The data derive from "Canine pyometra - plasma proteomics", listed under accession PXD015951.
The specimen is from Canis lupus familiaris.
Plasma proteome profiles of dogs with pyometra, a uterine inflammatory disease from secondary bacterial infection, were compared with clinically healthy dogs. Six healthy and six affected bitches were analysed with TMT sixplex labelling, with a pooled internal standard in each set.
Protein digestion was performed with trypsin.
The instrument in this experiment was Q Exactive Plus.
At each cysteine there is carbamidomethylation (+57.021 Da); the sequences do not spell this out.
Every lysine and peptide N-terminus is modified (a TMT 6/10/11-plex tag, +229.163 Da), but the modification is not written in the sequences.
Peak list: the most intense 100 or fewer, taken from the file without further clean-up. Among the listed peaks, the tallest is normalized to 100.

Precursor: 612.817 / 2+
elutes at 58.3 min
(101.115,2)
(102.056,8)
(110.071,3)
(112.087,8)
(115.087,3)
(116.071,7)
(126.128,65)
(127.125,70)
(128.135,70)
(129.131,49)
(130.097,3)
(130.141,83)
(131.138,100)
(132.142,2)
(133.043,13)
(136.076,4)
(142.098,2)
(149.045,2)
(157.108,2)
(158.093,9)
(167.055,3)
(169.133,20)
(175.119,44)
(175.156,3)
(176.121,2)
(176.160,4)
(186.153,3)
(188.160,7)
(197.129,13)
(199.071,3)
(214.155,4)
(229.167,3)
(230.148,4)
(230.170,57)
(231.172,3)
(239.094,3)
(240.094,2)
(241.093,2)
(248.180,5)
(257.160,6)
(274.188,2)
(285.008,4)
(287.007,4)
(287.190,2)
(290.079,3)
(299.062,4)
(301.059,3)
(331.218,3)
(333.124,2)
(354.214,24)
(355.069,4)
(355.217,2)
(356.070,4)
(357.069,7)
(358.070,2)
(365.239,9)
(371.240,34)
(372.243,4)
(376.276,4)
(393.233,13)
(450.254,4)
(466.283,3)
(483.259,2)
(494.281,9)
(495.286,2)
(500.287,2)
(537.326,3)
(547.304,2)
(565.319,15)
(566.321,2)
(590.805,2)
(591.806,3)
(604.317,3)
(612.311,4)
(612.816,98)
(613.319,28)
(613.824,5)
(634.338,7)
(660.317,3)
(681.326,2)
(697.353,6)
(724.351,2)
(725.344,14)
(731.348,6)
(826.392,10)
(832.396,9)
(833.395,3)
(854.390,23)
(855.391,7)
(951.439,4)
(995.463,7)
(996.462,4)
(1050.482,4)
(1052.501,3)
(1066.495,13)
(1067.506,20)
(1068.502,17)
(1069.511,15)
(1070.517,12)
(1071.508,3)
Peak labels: 175.119 (y1), 274.188 (y2), 371.240 (y3), 500.287 (y4), 660.317 (y5), 731.348 (y6), 832.396 (y7), 393.233 (b1), 494.281 (b2), 565.319 (b3), 725.344 (b4), 854.390 (b5), 951.439 (b6), 157.108 (y1-H2O), 158.093 (y1-NH3), 257.160 (y2-NH3), 354.214 (y3-NH3), 483.259 (y4-NH3), 547.304 (b3-H2O), 365.239 (a1), 466.283 (a2), 537.326 (a3), 697.353 (a4), 826.392 (a5), 612.816 (precursor²⁺), 169.133 (internal-PV-CO), 197.129 (internal-PV), 290.079 (internal-CE), 333.124 (internal-TAC), 102.056 (Imm-E), 112.087 (Imm-R-NH3), 133.043 (Imm-C(cam)), 136.076 (Imm-Y), 230.170 (tag ion), 126.128 (reporter), 127.125 (reporter), 128.135 (reporter), 129.131 (reporter), 130.141 (reporter), 131.138 (reporter), 132.142 (reporter+i), 176.121 (y1+i), 231.172 (tag ion+i), 355.217 (y3-NH3+i), 372.243 (y3+i), 495.286 (b2+i), 566.321 (b3+i), 613.319 (precursor²⁺+i), 613.824 (precursor²⁺+2i), 833.395 (y7+i), 855.391 (b5+i)
First choice: YTACEPVR (0.99)
Chemical formula: C50[13C]4H86N13[15N]O16S
Theoretical neutral mass: 1223.6171 Da
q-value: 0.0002
Neutral mass: 1223.619 Da